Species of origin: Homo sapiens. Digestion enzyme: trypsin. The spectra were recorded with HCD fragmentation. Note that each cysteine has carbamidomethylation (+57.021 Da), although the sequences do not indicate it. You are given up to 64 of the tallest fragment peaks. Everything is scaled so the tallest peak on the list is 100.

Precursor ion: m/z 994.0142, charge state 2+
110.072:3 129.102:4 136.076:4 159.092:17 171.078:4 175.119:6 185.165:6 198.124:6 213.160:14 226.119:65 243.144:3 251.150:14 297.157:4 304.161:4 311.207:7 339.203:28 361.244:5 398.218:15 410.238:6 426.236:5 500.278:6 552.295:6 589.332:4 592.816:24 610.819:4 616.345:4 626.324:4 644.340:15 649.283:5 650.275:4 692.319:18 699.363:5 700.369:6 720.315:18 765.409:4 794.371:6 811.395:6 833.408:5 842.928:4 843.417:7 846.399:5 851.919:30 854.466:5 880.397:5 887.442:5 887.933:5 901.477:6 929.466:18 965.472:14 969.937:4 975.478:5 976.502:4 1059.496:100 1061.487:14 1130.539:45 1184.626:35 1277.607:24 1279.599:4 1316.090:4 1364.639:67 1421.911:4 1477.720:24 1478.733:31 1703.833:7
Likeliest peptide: VLAPQISFAPEIASEEER selected as M+1
Assignment confidence: high, 90%
Not ruled out: n/a
Modified residues: none | Molecular formula: C88H140N22O30 | Theoretical neutral mass: 1985.0106 Da | Share of listed intensity explained: 62% | From protein: Ribosyldihydronicotinamide dehydrogenase [quinone] (NQO2, P16083) | Species: Homo sapiens | Observed mass: 1986.014 Da (M+1 peak) | Order taken from the database: V1-L2, P4-Q5, P10-E11, S14-E16
Identified fragments:
m/z 175.119: y(1)
m/z 304.161: y(2)
m/z 649.283: y(5)
m/z 720.315: y(6)
m/z 833.408: y(7)
m/z 1059.496: y(9)
m/z 1130.539: y(10)
m/z 1277.607: y(11)
m/z 1364.639: y(12)
m/z 1477.720: y(13)
m/z 851.919: y(15) 2+
m/z 887.442: y(16) 2+
m/z 213.160: b(2)
m/z 842.928: y(15)-H2O 2+
m/z 843.417: y(15)-NH3 2+
m/z 185.165: a(2)
m/z 198.124: internal-PQ-CO
m/z 226.119: internal-PQ
m/z 297.157: internal-APQ
m/z 339.203: internal-PQI
m/z 410.238: internal-LAPQ
m/z 426.236: internal-PQIS
m/z 644.340: internal-PQISFA
m/z 1478.733: y(13) isotope